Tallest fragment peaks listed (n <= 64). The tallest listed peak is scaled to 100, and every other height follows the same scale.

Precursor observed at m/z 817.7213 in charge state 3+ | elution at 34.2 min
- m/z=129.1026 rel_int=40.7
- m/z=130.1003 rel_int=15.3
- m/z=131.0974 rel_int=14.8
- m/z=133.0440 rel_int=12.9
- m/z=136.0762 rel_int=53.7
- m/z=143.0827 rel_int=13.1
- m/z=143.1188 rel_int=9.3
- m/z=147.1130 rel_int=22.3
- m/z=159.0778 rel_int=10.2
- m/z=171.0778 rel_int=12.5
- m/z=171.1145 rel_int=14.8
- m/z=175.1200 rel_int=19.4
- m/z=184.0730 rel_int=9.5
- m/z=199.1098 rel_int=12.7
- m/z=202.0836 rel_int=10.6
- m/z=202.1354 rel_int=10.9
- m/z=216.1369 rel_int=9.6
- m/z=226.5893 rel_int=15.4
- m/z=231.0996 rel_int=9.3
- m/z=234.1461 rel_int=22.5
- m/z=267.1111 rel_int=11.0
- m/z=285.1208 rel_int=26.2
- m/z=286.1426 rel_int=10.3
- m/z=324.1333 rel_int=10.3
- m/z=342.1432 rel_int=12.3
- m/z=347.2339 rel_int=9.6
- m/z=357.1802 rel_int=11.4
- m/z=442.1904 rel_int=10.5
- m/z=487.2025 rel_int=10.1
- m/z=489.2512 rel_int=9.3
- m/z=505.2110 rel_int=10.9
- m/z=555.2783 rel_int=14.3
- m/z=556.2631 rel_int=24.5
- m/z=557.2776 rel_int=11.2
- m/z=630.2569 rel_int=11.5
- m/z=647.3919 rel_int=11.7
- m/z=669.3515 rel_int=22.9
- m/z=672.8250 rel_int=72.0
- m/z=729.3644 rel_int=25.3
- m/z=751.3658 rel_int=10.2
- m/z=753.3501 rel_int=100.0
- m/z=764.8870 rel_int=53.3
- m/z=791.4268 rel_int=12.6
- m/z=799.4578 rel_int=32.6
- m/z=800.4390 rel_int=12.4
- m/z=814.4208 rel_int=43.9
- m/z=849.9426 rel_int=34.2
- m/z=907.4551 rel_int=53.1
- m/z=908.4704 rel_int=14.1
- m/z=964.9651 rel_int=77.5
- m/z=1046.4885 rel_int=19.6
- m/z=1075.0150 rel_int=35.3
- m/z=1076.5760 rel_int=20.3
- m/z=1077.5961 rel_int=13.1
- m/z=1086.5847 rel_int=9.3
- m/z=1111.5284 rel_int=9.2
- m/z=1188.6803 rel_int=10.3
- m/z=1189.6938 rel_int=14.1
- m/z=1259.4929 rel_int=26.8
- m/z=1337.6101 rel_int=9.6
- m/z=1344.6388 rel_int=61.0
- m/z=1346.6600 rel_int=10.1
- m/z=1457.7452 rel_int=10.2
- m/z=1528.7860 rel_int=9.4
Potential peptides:
1) GGSTGYDN[Deamidated]AVALPAGGRGDEEELSK (confidence 0.99)
Modified residues: deamidation on N8; Theoretical neutral mass: 2450.1197 Da; Error: +9.1 ppm; Backbone bonds with an ion: 13 of 24; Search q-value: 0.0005; Precursor neutral mass: 2450.142 Da
Ions assigned: 129.1026 is y1-H2O | 136.0762 is imm(Y) | 143.1188 is int. AV-CO | 147.1130 is y1 | 159.0778 is int. TG | 171.1145 is int. AV | 184.0730 is b3-H2O | 202.0836 is b3 | 216.1369 is y2-H2O | 234.1461 is y2 | 285.1208 is b4-H2O | 286.1426 is int. N[Deamidated]AV | 342.1432 is b5-H2O | 347.2339 is y3 | 357.1802 is int. N[Deamidated]AVA | 505.2110 is b6-H2O | 672.8250 is y13²⁺ | 729.3644 is y14²⁺ | 764.8870 is y15²⁺ | 814.4208 is y16²⁺ | 849.9426 is y17²⁺ | 907.4551 is y18²⁺ | 964.9651 is y19²⁺ | 1046.4885 is y20²⁺ | 1075.0150 is y21²⁺ | 1344.6388 is y13 | 1457.7452 is y14 | 1528.7860 is y15

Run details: The origin of the sample is Arabidopsis thaliana. Sample conditions: strain: Col-0; genotype: wild type; treatment: 15N metabolic labelling. For digestion, trypsin was used. For these measurements the instrument was Orbitrap Exploris 240 and fragmentation was done by HCD.